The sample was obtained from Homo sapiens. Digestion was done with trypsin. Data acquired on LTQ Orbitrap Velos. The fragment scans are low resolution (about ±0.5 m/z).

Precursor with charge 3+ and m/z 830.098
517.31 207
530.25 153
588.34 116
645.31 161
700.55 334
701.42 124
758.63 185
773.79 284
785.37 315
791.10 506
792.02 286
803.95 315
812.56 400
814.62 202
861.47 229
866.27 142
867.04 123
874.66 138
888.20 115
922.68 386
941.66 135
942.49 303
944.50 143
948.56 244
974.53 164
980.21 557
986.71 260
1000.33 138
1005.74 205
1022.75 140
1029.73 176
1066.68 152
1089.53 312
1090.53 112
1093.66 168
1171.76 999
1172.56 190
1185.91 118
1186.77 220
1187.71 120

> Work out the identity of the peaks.
517.31 y4 | 588.34 y5 +A | 861.47 y7 +C[Carbamidomethyl]L | 974.53 y8 +L | 700.55 y12++ | 773.79 y13++ +F | 922.68 y16++ +PSL | 980.21 y17++ +D | 1029.73 y18++ +V | 1093.66 y20++ +GA | 530.25 b6 | 645.31 b7 +D | 942.49 b10 +PSL | 1089.53 b11 +F | 814.62 b16++ | 986.71 b19++ +C[Carbamidomethyl]LA | 1171.76 b22++ +EQI | 1090.53 b11 isotope

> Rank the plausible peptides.
1) SSQGAVDPSLFPSQILC[Carbamidomethyl]LAEQIK | firm, 99%

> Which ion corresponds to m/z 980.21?
m/z 980.21 = y17++; the last 17 residues (DPSLFPSQILCLAEQIK), charge 2+.